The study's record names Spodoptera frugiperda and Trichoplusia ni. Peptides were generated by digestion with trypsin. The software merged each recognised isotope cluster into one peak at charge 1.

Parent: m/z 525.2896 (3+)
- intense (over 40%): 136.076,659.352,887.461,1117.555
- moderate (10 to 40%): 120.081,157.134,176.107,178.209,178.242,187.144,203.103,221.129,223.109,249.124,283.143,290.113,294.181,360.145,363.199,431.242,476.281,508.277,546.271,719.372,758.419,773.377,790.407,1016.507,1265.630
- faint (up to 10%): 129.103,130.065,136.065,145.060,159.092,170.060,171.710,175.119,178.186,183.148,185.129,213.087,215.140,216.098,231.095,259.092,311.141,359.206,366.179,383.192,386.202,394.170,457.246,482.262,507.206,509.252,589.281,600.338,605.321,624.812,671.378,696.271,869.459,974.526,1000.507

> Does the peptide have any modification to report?
No, none.

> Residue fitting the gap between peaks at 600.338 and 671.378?
Taking the difference yields 71.040, in agreement with alanine (A), residue mass 71.037.

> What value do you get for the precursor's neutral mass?
The calculation (m/z − 1.00728) × 3 returns 1572.847 Da.

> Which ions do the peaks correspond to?
175.12  y1 +R
363.20  y3 +TS
476.28  y4 +I
605.32  y5 +E
719.37  y6 +N
790.41  y7 +A
974.53  y9 +AL
215.14  b2 +TL
600.34  b6
671.38  b7 +A
773.38  y7-NH3
187.14  a2

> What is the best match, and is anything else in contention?
TLNTAVALANEITSR
Certainty: 99%
Other candidates: none

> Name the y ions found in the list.
y1, y3, y4, y5, y6, y7 and y9.